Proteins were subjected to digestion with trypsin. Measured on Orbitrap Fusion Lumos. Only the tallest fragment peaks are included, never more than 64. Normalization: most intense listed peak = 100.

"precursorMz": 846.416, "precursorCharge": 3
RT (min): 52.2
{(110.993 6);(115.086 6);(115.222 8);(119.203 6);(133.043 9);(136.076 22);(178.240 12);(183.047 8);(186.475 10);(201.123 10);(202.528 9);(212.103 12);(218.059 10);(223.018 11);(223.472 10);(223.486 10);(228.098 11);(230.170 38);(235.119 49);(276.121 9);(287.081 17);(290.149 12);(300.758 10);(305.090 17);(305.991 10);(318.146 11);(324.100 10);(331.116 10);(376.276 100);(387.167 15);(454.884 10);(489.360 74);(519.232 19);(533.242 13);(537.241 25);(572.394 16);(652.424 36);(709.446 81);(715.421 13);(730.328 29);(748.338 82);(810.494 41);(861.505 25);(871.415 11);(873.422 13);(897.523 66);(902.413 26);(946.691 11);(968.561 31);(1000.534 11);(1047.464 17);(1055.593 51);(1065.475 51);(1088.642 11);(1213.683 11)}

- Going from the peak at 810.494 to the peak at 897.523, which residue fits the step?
  The spacing comes out at 87.029. That corresponds to serine (S), residue mass 87.032.

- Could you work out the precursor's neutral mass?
  Taking the proton mass 1.00728 off the m/z and then multiplying by 3 gives 2536.226 Da.

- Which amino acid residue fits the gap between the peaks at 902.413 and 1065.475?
  gap=163.062; residue=tyrosine (Y); residue mass=163.063

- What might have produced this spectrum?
  1. HPSTNPNPGYC[Carbamidomethyl]GSLSASTGYLK[TMT6plex] (firm)

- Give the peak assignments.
  imm(C(cam)) (133.043); imm(Y) (136.076); int(SL) (201.123); b4++ (212.103); int(C[Carbamidomethyl]G) (218.059); cleaved tag (230.170); b2 (235.119); int(C[Carbamidomethyl]GS-H2O) (287.081); int(C[Carbamidomethyl]GS) (305.090); int(PGY) (318.146); int(YC[Carbamidomethyl]) (324.100); y1 (376.276); y2 (489.360); b5-H2O (519.232); b10++ (533.242); b5 (537.241); y3 (652.424); y4 (709.446); b7-H2O (730.328); b7 (748.338); y5 (810.494); y6 (897.523); b9 (902.413); y7 (968.561); b10-H2O (1047.464); y8 (1055.593); b10 (1065.475)